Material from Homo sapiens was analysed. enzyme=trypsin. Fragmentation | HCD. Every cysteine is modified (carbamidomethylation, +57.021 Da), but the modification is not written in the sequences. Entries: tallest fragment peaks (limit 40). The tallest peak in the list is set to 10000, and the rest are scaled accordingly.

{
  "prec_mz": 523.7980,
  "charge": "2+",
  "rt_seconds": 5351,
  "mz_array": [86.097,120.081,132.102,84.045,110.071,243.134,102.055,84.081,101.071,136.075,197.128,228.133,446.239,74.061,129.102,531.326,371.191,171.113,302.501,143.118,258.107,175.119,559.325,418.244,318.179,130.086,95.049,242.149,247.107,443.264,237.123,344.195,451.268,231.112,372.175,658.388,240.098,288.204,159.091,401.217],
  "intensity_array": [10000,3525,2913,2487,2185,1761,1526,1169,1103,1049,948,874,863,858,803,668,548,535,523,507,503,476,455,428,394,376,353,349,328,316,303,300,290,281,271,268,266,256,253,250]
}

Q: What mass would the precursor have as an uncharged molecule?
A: Take the m/z, subtract 1.00728, multiply what remains by 2, and you get 1045.581 Da.

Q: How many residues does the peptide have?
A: The peptide has 10 residues.

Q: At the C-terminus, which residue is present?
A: Leucine or isoleucine (L/I).

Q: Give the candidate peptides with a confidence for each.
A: LGFAGLVQEI
Match confidence: 99%
Alternatives: none

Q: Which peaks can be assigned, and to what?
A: 132.10 = y1, 171.11 = b2, 318.18 = b3, 446.24 = b5, 559.33 = b6, 658.39 = b7, 243.13 = y2-H2O, 371.19 = y3-H2O, 372.18 = y3-NH3, 143.12 = a2, 418.24 = a5, 531.33 = a6, 228.13 = internal-VQ, 240.10 = internal-QE-H2O, 242.15 = internal-AGL, 258.11 = internal-QE, 84.05 = imm E-H2O, 86.10 = imm L/I, 101.07 = imm Q, 102.06 = imm E, 120.08 = imm F

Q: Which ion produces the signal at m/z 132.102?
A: Identity of m/z 132.102: y1 - the last residue (I), charge 1+.

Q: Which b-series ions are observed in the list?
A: b2, b3, b5, b6 and b7.

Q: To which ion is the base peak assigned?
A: The annotation at m/z 86.097 is imm L/I, which stands for the immonium ion of leucine or isoleucine.

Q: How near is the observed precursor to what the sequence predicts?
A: Theoretical m/z 523.7977; mass error +0.6 ppm.